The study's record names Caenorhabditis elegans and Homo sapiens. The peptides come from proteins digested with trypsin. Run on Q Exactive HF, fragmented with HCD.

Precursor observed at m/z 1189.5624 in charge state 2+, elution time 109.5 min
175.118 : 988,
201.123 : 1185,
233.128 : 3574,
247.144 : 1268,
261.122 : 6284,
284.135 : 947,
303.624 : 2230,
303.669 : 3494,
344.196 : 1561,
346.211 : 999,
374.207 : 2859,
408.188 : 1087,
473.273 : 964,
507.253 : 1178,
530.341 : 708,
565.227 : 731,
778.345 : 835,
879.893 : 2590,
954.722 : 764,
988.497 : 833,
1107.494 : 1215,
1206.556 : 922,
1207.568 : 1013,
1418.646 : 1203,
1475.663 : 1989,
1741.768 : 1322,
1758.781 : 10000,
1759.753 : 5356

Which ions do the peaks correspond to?
1758.781 (y15); 261.122 (internal PY); 233.128 (internal PY-CO); 374.207 (internal PYI); 879.893 (y15++); 1475.663 (y13); 344.196 (b3); 1741.768 (y15-NH3); 247.144 (b2); 1107.494 (y9); 1418.646 (y12); 201.123 (internal TV); 507.253 (b4); 408.188 (internal FPY); 1207.568 (y10 isotope); 175.118 (y1); 1206.556 (y10); 778.345 (y6)

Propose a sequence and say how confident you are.
1) VFPYIPWGPDVNNTVC[+57.0215]TNER (confidence 0.99)

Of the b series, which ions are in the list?
b2, b3 and b4.

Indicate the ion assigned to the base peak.
The identity of the m/z 1758.781 peak is y15: the last 15 residues (PWGPDVNNTVCTNER), charge 1+.

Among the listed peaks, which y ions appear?
y1, y6, y9, y10, y12, y13 and y15.

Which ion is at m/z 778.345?
m/z 778.345 represents y6, namely the last 6 residues (VCTNER), charge 1+.